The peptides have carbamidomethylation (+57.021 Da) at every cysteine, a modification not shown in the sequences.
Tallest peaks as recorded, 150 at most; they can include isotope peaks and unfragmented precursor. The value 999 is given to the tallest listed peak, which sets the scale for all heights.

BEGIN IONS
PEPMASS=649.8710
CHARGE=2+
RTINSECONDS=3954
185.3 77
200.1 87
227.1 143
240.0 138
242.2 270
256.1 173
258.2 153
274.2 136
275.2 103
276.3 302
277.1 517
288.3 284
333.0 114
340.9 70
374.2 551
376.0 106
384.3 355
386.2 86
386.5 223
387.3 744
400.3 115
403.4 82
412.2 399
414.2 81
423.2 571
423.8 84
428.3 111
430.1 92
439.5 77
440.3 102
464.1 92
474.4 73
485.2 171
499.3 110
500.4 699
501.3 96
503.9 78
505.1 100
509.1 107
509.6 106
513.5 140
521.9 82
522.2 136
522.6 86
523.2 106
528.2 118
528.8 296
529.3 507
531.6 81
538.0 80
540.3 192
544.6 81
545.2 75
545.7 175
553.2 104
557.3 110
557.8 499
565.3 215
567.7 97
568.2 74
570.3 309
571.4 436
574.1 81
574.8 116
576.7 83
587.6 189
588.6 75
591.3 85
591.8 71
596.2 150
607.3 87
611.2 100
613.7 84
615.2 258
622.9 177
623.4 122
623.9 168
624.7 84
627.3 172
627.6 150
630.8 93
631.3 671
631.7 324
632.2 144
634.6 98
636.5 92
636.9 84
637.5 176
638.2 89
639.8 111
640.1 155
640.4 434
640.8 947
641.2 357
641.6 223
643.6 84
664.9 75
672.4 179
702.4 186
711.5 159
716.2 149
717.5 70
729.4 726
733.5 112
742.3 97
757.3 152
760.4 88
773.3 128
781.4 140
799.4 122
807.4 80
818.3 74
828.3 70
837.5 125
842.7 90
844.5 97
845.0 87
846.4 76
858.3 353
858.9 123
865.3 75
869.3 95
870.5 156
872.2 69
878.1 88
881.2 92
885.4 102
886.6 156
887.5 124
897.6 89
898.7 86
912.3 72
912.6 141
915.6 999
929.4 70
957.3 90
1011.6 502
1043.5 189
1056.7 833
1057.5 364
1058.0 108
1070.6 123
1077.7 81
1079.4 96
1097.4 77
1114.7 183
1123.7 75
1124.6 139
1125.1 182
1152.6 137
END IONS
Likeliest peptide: ALAQGEGTALVIR
Confidence in the match: near certain
Close rivals: -
PTMs: none
Elemental formula: C56H99N17O18
Precursor error: -6.1 ppm
Share of listed intensity explained: 31%
Protein match: Uncharacterized protein (AB1Y20_018452, A0AB34JND3)
Location: 63-75
Organism: Prymnesium parvum
Precursor neutral mass: 1297.727 Da
Order not shown by the fragments: A1-L2, G5-E6
Annotated peaks:
m/z 185.3: b2+
m/z 256.1: b3+
m/z 288.3: y2+
m/z 384.3: b4+
m/z 387.3: y3+
m/z 423.2: b5-H2O+
m/z 500.4: y4+
m/z 501.3: y4+ isotope
m/z 557.8: y11++
m/z 570.3: b6+
m/z 571.4: y5+
m/z 627.3: b7+
m/z 640.8: p-H2O++
m/z 672.4: y6+
m/z 729.4: y7+
m/z 781.4: b9-H2O+
m/z 799.4: b9+
m/z 897.6: y9-H2O+
m/z 915.6: y9+
m/z 1011.6: b11+
m/z 1114.7: y11+
m/z 1124.6: b12+

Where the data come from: Source organism: Prymnesium parvum. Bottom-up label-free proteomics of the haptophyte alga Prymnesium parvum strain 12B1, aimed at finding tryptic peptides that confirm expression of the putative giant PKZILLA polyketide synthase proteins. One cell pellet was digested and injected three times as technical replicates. Recorded for this sample: strain: 12B1; material: lyophilized cell pellet; extract: tryptic peptides (urea/SDS lysate). Protease for the digest: trypsin. MS2 spectra: CID, acquired on Orbitrap Fusion. Expect fragment mass errors of up to 0.5 m/z.